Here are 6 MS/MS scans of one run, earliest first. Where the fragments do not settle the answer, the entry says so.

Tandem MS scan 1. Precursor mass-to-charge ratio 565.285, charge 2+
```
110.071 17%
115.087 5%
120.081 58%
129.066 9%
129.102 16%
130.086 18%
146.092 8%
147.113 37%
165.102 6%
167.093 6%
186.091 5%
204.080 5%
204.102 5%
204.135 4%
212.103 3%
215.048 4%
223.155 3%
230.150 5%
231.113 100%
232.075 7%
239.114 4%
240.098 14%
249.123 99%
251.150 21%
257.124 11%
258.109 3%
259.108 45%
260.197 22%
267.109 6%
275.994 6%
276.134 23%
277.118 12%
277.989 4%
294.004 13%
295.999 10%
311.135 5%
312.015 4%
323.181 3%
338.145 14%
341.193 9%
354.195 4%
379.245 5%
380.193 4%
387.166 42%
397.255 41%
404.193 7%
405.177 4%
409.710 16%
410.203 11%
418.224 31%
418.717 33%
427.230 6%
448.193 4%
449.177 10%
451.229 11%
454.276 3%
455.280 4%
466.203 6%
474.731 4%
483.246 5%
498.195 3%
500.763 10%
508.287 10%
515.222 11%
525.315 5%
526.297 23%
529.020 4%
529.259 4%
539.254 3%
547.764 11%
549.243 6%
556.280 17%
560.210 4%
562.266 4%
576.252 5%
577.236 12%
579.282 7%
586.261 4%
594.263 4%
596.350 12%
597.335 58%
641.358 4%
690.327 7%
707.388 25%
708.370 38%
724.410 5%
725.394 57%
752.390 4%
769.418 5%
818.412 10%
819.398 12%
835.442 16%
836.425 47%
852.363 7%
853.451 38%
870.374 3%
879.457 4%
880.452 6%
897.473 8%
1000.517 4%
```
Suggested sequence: EFQQAQ[Deamidated]HLK (prob. 0.99)
Fragment annotation:
- 110.071: imm H
- 120.081: imm F
- 129.102: y1-H2O
- 130.086: y1-NH3
- 147.113: y1
- 223.155: int HL-CO
- 239.114: int Q[Deamidated]H-CO
- 249.123: a2
- 251.150: int HL
- 257.124: int QQ
- 259.108: b2-H2O
- 260.197: y2
- 267.109: int Q[Deamidated]H
- 276.134: int FQ
- 277.118: b2
- 338.145: int AQ[Deamidated]H
- 379.245: y3-H2O
- 380.193: int Q[Deamidated]HL
- 387.166: b3-H2O
- 397.255: y3
- 404.193: int FQQ
- 405.177: b3
- 418.717: y7-NH3(2+)
- 427.230: y7(2+)
- 451.229: int AQ[Deamidated]HL
- 466.203: int QAQ[Deamidated]H
- 500.763: y8(2+)
- 508.287: y4-H2O
- 515.222: b4-H2O
- 526.297: y4
- 556.280: parent-H2O(2+)
- 586.261: b5-H2O
- 597.335: y5
- 708.370: y6-NH3
- 725.394: y6
- 836.425: y7-NH3
- 852.363: b7-H2O
- 853.451: y7
- 870.374: b7
- 1000.517: y8

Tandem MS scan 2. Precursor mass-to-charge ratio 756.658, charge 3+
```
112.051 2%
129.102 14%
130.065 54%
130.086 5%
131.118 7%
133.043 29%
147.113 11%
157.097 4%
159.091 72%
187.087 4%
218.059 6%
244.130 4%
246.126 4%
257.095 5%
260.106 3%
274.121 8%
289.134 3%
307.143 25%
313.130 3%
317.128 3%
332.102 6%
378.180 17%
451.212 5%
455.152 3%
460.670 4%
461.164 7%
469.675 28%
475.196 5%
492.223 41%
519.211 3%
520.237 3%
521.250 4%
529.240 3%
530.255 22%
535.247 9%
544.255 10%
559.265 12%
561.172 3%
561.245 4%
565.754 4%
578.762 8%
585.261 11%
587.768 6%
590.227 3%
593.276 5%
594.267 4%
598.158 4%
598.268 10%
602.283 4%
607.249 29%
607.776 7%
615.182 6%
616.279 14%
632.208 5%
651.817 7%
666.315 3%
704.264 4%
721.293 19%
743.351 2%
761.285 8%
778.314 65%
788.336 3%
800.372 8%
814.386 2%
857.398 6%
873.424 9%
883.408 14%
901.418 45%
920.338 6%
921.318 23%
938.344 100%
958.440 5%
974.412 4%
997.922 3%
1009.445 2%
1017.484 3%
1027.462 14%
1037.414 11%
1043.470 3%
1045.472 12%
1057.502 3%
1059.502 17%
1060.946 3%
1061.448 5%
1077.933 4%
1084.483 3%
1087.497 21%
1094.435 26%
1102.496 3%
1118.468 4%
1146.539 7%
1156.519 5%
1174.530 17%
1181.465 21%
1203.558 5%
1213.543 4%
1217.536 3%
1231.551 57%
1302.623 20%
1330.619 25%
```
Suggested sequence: LC[Carbamidomethyl]ERPSGTWSGVC[Carbamidomethyl]GNN[Deamidated]NAC[Carbamidomethyl]K (prob. 0.95)
Fragment annotation:
- 129.102: y1-H2O
- 130.086: y1-NH3
- 133.043: imm C(cam)
- 147.113: y1
- 157.097: int GV
- 159.091: imm W
- 218.059: int C[Carbamidomethyl]G
- 244.130: int SGV
- 246.126: a2
- 260.106: int VC[Carbamidomethyl]
- 274.121: b2
- 289.134: y2-H2O
- 307.143: y2
- 317.128: int GVC[Carbamidomethyl]
- 332.102: int C[Carbamidomethyl]GN
- 378.180: y3
- 451.212: b8(2+)
- 461.164: y8-NH3(2+)
- 469.675: y8(2+)
- 475.196: y4-NH3
- 492.223: y4
- 519.211: y9(2+)
- 529.240: int PSGTW
- 535.247: b9-H2O(2+)
- 544.255: b9(2+)
- 559.265: b4
- 578.762: b10-H2O(2+)
- 587.768: b10(2+)
- 590.227: y5-NH3
- 607.249: y5
- 616.279: b11(2+)
- 704.264: y6-NH3
- 721.293: y6
- 743.351: b6
- 761.285: y7-NH3
- 778.314: y7
- 800.372: b7
- 873.424: a8
- 883.408: b8-H2O
- 901.418: b8
- 921.318: y8-NH3
- 938.344: y8
- 997.922: y18(2+)
- 1037.414: y9
- 1059.502: a9
- 1077.933: y19(2+)
- 1087.497: b9
- 1094.435: y10
- 1146.539: a10
- 1156.519: b10-H2O
- 1174.530: b10
- 1181.465: y11
- 1203.558: a11
- 1213.543: b11-H2O
- 1231.551: b11
- 1302.623: a12
- 1330.619: b12

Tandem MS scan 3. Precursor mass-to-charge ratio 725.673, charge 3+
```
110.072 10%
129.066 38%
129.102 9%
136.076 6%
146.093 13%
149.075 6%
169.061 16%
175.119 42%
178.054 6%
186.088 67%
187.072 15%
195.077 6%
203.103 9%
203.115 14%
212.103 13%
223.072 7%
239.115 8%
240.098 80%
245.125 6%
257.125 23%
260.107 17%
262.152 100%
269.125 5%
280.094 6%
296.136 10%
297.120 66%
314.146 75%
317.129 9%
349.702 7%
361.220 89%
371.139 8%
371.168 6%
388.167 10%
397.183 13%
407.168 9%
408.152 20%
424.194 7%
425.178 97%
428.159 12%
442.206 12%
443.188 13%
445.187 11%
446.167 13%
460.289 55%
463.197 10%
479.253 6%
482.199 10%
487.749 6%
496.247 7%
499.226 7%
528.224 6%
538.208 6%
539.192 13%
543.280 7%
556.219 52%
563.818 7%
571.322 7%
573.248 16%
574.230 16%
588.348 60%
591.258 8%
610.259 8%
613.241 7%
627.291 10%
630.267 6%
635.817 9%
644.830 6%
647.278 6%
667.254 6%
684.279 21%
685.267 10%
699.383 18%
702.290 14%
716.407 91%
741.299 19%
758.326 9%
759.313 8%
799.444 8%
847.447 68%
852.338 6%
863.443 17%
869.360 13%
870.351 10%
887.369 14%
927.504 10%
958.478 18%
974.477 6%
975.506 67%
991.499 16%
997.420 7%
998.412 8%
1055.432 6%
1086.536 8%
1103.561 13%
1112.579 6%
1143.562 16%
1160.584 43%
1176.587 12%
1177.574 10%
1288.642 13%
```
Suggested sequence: QQGQMQ[Deamidated]GQQGQQMQQVVSR (prob. 0.80); else QQGQ[Deamidated]MQGQQGQQMQQVVSR (prob. 0.10); else QQGQMQGQ[Deamidated]QGQQMQQVVSR (prob. 0.05)
Fragment annotation, taking the likeliest candidate:
- 175.119: y1
- 186.088: int QG
- 187.072: int Q[Deamidated]G
- 239.115: b2-H2O
- 240.098: b2-NH3
- 245.125: y2-NH3
- 257.125: b2
- 260.107: int QM
- 262.152: y2
- 296.136: b3-H2O
- 297.120: b3-NH3
- 314.146: b3
- 317.129: int GQM
- 349.702: y6-H2O(2+)
- 361.220: y3
- 371.168: int GQQG
- 388.167: int QQM
- 424.194: b4-H2O
- 425.178: b4-NH3
- 442.206: b4
- 443.188: int Q[Deamidated]GQQ
- 445.187: int QGQM
- 460.289: y4
- 479.253: y8-H2O(2+)
- 543.280: y9-H2O(2+)
- 556.219: b5-NH3
- 571.322: y5-NH3
- 573.248: b5
- 588.348: y5
- 635.817: y11-H2O(2+)
- 644.830: y11(2+)
- 684.279: b6-H2O
- 685.267: b6-NH3
- 699.383: y6-NH3
- 702.290: b6
- 716.407: y6
- 741.299: b7-H2O
- 759.313: b7
- 847.447: y7
- 869.360: b8-H2O
- 870.351: b8-NH3
- 887.369: b8
- 958.478: y8-NH3
- 975.506: y8
- 997.420: b9-H2O
- 1055.432: b10-NH3
- 1086.536: y9-NH3
- 1103.561: y9
- 1143.562: y10-NH3
- 1160.584: y10
- 1288.642: y11

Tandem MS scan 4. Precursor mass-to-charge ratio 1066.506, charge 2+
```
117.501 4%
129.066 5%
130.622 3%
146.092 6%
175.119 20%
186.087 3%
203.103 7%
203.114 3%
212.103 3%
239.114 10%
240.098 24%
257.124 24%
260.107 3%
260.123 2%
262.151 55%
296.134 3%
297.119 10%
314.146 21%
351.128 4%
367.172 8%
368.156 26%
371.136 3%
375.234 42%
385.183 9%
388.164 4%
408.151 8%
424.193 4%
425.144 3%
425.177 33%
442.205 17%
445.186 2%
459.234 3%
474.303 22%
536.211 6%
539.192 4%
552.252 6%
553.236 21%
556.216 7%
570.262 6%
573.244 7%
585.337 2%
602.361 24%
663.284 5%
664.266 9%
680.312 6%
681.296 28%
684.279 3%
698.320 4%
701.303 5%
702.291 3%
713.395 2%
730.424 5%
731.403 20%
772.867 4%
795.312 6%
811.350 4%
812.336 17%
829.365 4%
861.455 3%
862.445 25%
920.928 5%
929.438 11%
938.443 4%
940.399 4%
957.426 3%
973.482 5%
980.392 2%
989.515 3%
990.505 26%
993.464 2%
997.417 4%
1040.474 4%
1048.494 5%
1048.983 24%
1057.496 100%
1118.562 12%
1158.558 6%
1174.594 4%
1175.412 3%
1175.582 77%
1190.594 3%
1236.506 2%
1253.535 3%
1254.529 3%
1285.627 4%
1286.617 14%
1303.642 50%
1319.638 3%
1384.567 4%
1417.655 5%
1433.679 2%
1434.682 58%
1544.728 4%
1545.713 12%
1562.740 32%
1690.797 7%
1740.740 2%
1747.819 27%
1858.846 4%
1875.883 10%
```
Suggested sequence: QQQGQQMQGQQMQ[Deamidated]QVISR (prob. 0.98)
Fragment annotation:
- 175.119: y1
- 186.087: int QG
- 239.114: b2-H2O
- 240.098: b2-NH3
- 257.124: b2
- 260.107: int QM
- 262.151: y2
- 314.146: int QQG
- 367.172: b3-H2O
- 368.156: b3-NH3
- 375.234: y3
- 385.183: b3
- 388.164: int QQM
- 424.193: b4-H2O
- 425.177: b4-NH3
- 442.205: b4
- 445.186: int GQQM
- 474.303: y4
- 552.252: b5-H2O
- 553.236: b5-NH3
- 570.262: b5
- 585.337: y5-NH3
- 602.361: y5
- 680.312: b6-H2O
- 681.296: b6-NH3
- 698.320: b6
- 713.395: y6-H2O
- 731.403: y6
- 772.867: y13-H2O(2+)
- 811.350: b7-H2O
- 812.336: b7-NH3
- 829.365: b7
- 862.445: y7
- 929.438: y16-H2O(2+)
- 938.443: y16(2+)
- 940.399: b8-NH3
- 957.426: b8
- 973.482: y8-NH3
- 990.505: y8
- 993.464: y17-H2O(2+)
- 997.417: b9-NH3
- 1057.496: parent-H2O(2+)
- 1118.562: y9
- 1158.558: y10-NH3
- 1175.582: y10
- 1253.535: b11-NH3
- 1254.529: b11-NH3 M+1
- 1285.627: y11-H2O
- 1286.617: y11-NH3
- 1303.642: y11
- 1384.567: b12-NH3
- 1417.655: y12-NH3
- 1434.682: y12
- 1544.728: y13-H2O
- 1545.713: y13-NH3
- 1562.740: y13
- 1690.797: y14
- 1740.740: b15-NH3
- 1747.819: y15
- 1858.846: y16-NH3
- 1875.883: y16

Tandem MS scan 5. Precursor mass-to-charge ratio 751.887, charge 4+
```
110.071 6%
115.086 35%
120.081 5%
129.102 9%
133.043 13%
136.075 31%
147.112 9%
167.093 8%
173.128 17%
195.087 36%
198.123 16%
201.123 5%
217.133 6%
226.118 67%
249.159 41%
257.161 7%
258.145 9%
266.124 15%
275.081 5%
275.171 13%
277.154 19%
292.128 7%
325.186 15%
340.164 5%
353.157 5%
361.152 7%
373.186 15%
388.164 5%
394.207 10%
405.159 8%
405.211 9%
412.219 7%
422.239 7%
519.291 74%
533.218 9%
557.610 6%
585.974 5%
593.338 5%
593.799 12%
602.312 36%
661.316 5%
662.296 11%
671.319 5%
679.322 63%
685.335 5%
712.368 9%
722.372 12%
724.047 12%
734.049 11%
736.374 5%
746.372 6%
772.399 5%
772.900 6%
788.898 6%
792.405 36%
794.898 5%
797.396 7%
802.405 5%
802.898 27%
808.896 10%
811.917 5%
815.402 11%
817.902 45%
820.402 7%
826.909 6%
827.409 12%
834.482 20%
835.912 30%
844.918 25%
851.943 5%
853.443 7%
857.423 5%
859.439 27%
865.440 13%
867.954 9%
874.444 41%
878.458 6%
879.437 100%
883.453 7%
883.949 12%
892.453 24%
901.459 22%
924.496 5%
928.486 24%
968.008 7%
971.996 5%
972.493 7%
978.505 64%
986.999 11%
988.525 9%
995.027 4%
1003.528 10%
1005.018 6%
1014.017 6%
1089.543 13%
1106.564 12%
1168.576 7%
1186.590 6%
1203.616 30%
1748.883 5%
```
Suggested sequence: IYQTATHLPK[Hex]VC[Carbamidomethyl]NIPQVSIC[Carbamidomethyl]PFQK (prob. 0.85); else other (prob. 0.15)
Fragment annotation:
- 110.071: imm H
- 120.081: imm F
- 129.102: y1-H2O
- 133.043: imm C(cam)
- 136.075: imm Y
- 147.112: y1
- 173.128: int SI-CO
- 198.123: int PQ-CO
- 201.123: int SI
- 226.118: int PQ
- 249.159: a2
- 257.161: y2-H2O
- 258.145: y2-NH3
- 275.081: int C[Carbamidomethyl]N
- 275.171: y2
- 277.154: b2
- 292.128: int YQ
- 325.186: int NIP
- 340.164: y5(2+)
- 361.152: int SIC[Carbamidomethyl]
- 373.186: int PFQ
- 388.164: int C[Carbamidomethyl]NI
- 405.159: int C[Carbamidomethyl]PF
- 405.211: b3
- 412.219: int PQVS
- 422.239: y3
- 519.291: y4
- 533.218: int C[Carbamidomethyl]PFQ
- 593.799: y10-NH3(2+)
- 602.312: y10(2+)
- 661.316: b6-NH3
- 662.296: y5-NH3
- 679.322: y5
- 685.335: int PQVSIC[Carbamidomethyl]
- 792.405: y6
- 797.396: b7-H2O
- 815.402: b7
- 835.912: b13-H2O(2+)
- 844.918: b13(2+)
- 879.437: y7
- 892.453: b14-H2O(2+)
- 901.459: b14(2+)
- 928.486: b8
- 978.505: y8
- 1005.018: b16-H2O(2+)
- 1014.017: b16(2+)
- 1089.543: y9-NH3
- 1106.564: y9
- 1186.590: y10-NH3
- 1203.616: y10

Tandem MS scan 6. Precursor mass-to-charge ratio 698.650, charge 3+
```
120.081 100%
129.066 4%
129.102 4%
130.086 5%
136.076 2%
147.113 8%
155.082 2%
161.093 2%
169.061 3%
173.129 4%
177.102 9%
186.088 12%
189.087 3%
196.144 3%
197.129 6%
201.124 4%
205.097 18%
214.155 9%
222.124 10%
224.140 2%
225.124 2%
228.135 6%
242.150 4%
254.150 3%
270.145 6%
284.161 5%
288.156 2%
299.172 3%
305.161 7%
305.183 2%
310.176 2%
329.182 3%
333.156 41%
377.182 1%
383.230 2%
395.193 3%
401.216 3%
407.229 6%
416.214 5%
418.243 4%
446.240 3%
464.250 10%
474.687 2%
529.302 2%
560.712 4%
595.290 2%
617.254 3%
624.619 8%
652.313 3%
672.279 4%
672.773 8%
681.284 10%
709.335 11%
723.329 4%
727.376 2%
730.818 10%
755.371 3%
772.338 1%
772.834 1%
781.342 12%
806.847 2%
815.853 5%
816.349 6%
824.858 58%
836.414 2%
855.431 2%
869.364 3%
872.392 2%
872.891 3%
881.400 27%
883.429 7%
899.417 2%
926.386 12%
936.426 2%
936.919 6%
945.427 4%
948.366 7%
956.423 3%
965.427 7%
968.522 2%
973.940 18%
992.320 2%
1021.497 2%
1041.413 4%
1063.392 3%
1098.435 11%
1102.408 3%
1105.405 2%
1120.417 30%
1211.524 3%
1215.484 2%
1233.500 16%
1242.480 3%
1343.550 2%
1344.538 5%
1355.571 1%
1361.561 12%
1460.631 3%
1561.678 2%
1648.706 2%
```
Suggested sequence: FGQISTVQIGDGC[Carbamidomethyl]GGMGPYK with a sodium ion in place of a proton (+21.982 Da) (unlocalised) (prob. 0.90)
Fragment annotation:
- 120.081: imm F
- 129.102: y1-H2O
- 130.086: y1-NH3
- 136.076: imm Y
- 147.113: y1
- 155.082: int GP
- 161.093: int ST-CO
- 173.129: int IS-CO
- 177.102: a2
- 186.088: int GQ
- 189.087: int ST
- 201.124: int IS
- 205.097: b2
- 214.155: int QI-CO
- 228.135: int VQ
- 242.150: int QI
- 270.145: int STV-H2O
- 288.156: int STV
- 299.172: int GQI
- 305.161: a3
- 310.176: y2
- 329.182: int QIS
- 333.156: b3
- 407.229: y3
- 416.214: int STVQ
- 418.243: a4
- 446.240: b4
- 464.250: y4
- 560.712: y11(2+)
- 595.290: y5
- 617.254: y12(2+)
- 652.313: y6
- 672.279: y13-H2O(2+)
- 672.773: y13-NH3(2+)
- 681.284: y13(2+)
- 709.335: y7
- 730.818: y14(2+)
- 772.338: y15-H2O(2+)
- 772.834: y15-NH3(2+)
- 781.342: y15(2+)
- 815.853: y16-H2O(2+)
- 816.349: y16-NH3(2+)
- 824.858: y16(2+)
- 869.364: y8
- 872.392: y17-H2O(2+)
- 872.891: y17-NH3(2+)
- 881.400: y17(2+)
- 926.386: y9
- 936.426: y18-H2O(2+)
- 936.919: y18-NH3(2+)
- 945.427: y18(2+)
- 965.427: y19-NH3(2+)
- 973.940: y19(2+)
- 1063.392: y10
- 1102.408: y11-H2O
- 1120.417: y11
- 1215.484: y12-H2O
- 1233.500: y12
- 1343.550: y13-H2O
- 1344.538: y13-NH3
- 1361.561: y13
- 1460.631: y14
- 1561.678: y15
- 1648.706: y16

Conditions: The study tests bulk oilseed protein isolates from rapeseed, cottonseed and soybean as cheap replacements for recombinant albumin in serum-free media for bovine muscle stem cells. The isolates were characterized by shotgun proteomics to relate their protein composition to their function in culture. Recorded for this sample: organism: Brassica napus; material: rapeseed protein isolate; extract: alkaline extraction, acid precipitation, soluble at pH 7.2, ultrafiltration 3 kDa. Protease: trypsin. Acquisition details: instrument Orbitrap Exploris 480, fragmentation HCD.